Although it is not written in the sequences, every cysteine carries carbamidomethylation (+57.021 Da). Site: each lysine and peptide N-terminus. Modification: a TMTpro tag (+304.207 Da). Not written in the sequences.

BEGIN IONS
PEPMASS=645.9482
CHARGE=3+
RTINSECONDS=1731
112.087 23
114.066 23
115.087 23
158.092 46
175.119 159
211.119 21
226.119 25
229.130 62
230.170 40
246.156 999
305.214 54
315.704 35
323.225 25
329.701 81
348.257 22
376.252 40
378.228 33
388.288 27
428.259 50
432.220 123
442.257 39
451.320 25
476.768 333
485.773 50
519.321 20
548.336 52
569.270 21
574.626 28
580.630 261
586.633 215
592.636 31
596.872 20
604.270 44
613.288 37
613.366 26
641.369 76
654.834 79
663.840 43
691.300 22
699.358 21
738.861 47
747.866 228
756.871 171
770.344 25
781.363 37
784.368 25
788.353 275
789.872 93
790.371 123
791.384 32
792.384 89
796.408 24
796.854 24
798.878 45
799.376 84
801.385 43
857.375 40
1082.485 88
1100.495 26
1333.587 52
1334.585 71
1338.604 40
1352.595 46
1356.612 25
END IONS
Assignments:
175.119  y1
246.156  y2
432.220  y4
604.270  y6
691.300  y7
788.353  y8
376.252  b1
158.092  y1-NH3
229.130  y2-NH3
770.344  y8-H2O
857.375  y9-H3PO4
1082.485  y11-H3PO4
329.701  b4-H3PO4++
378.228  b5-H3PO4++
442.257  b6-H3PO4++
796.854  b13-H3PO4++
348.257  a1
613.288  prec-H3PO4+++
226.119  internal-PQ
112.087  imm. R-NH3
305.214  intact tag
First choice: AGS[Phospho]RPQS[Phospho]PSGDADAR (98%)
Modified residues: phosphorylation on S3 and phosphorylation on S7
Elemental formula: C65[13C]7H121N23[15N]2O33P2
Explained intensity: 44%
Cleavages seen: 7 of 14
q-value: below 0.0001
Source protein: Kelch repeat and BTB domain-containing protein 11 (KBTBD11, O94819)
Species: Homo sapiens
Precursor neutral mass: 1934.823 Da
Residues whose order the peaks leave open: G2-S7, G10-D11, A12-D13

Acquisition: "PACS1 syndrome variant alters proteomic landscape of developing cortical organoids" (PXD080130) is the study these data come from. Organism: Homo sapiens. Conditions of this sample: material: cortical organoids. The protease used was trypsin. Instrument: Orbitrap Fusion Lumos (fragmentation by HCD).